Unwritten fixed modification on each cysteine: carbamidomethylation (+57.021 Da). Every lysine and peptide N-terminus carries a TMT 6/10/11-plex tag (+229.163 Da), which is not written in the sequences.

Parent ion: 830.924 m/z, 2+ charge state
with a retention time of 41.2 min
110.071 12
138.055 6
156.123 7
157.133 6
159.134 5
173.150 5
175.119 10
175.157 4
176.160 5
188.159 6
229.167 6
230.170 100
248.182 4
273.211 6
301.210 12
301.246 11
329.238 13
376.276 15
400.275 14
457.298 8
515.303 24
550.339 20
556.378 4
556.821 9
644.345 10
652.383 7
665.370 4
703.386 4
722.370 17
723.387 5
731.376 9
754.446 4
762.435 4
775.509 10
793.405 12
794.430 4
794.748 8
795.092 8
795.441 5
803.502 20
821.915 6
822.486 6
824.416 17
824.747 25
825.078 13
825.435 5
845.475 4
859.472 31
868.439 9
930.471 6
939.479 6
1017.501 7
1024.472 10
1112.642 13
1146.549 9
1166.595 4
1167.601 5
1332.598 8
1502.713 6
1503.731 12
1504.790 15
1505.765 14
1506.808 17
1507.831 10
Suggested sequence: VADESHAGCEK [confident]
Modifications: only the fixed ones | Calculated monoisotopic mass: 1659.8292 Da | Bonds covered: 8 of 10 | Protein's organism: Bos taurus | Measured neutral mass: 1659.833 Da | Termini: one end was not made by the enzyme | Order not shown by the fragments: G8-E10
Annotated peaks:
110.071 12 "Imm-H"
138.055 6 "none"
156.123 7 "none"
157.133 6 "none"
159.134 5 "none"
173.150 5 "none"
175.119 10 "none"
175.157 4 "none"
176.160 5 "none"
188.159 6 "none"
229.167 6 "none"
230.170 100 "cleaved tag"
248.182 4 "none"
273.211 6 "none"
301.210 12 "none"
301.246 11 "a1"
329.238 13 "b1"
376.276 15 "y1"
400.275 14 "b2"
457.298 8 "none"
515.303 24 "b3"
550.339 20 "none"
556.378 4 "none"
556.821 9 "none"
644.345 10 "b4"
652.383 7 "none"
665.370 4 "none"
703.386 4 "a5"
722.370 17 "y4"
723.387 5 "none"
731.376 9 "b5"
754.446 4 "none"
762.435 4 "none"
775.509 10 "none"
793.405 12 "y5"
794.430 4 "none"
794.748 8 "none"
795.092 8 "none"
795.441 5 "none"
803.502 20 "none"
821.915 6 "prec-H2O(2+)"
822.486 6 "none"
824.416 17 "none"
824.747 25 "none"
825.078 13 "none"
825.435 5 "none"
845.475 4 "none"
859.472 31 "none"
868.439 9 "b6"
930.471 6 "y6"
939.479 6 "b7"
1017.501 7 "y7"
1024.472 10 "none"
1112.642 13 "none"
1146.549 9 "y8"
1166.595 4 "none"
1167.601 5 "none"
1332.598 8 "y10"
1502.713 6 "none"
1503.731 12 "none"
1504.790 15 "none"
1505.765 14 "none"
1506.808 17 "none"
1507.831 10 "none"

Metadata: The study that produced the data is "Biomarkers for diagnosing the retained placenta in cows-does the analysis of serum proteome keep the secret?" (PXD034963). The sample derives from Bos taurus. The proteins underwent trypsin digestion. For these measurements the instrument was Q Exactive.